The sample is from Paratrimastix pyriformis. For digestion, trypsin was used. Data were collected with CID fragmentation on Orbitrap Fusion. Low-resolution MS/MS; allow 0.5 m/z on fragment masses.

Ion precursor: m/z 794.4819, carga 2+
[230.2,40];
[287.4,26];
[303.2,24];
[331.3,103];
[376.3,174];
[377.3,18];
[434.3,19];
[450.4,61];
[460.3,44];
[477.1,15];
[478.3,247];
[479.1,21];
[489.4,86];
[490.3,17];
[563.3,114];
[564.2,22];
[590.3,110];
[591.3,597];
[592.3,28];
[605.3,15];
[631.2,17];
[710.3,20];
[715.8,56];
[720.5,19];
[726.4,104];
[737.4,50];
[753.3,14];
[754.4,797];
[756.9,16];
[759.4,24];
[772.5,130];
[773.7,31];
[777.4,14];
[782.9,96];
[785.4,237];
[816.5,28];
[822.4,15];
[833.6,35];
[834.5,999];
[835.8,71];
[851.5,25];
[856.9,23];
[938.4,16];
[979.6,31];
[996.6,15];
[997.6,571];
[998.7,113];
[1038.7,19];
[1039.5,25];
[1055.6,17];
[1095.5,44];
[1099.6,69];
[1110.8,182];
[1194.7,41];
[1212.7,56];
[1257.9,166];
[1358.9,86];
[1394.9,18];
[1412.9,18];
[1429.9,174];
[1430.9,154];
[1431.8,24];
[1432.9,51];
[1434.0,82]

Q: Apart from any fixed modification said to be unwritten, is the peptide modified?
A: Yes - a TMT 6/10/11-plex tag on the N-terminus and a TMT 6/10/11-plex tag on K9.

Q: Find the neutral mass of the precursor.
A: Neutral mass: 1586.949 Da; formula: (m/z − 1.00728) × 2.

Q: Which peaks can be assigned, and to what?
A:
303.2 a1
331.3 b1
376.3 y1
377.3 y1 M+1
450.4 a2
460.3 b2-18
478.3 b2
479.1 b2 M+1
489.4 y2
490.3 y2 M+1
563.3 a3
590.3 y3
591.3 b3
592.3 b3 M+1
726.4 a4
737.4 y4
754.4 b4
785.4 prec-18^2
816.5 y5-18
833.6 b5-18
834.5 y5
851.5 b5
979.6 y6-18
997.6 y6
998.7 y6 M+1
1099.6 b7
1110.8 y7
1194.7 b8-18
1212.7 b8
1257.9 y8

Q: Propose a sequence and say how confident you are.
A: (+229.16)-TFIYPFTLK(+229.16)
Est. probability: 99%
Lower-ranked matches: none in contention

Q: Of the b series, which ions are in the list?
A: b1, b2, b3, b4, b5, b7 and b8.

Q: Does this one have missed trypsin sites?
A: None present.

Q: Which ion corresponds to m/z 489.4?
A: That peak, m/z 489.4, is y2: the last 2 residues (LK), charge 1+.

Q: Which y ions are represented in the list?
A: y1, y2, y3, y4, y5, y6, y7 and y8.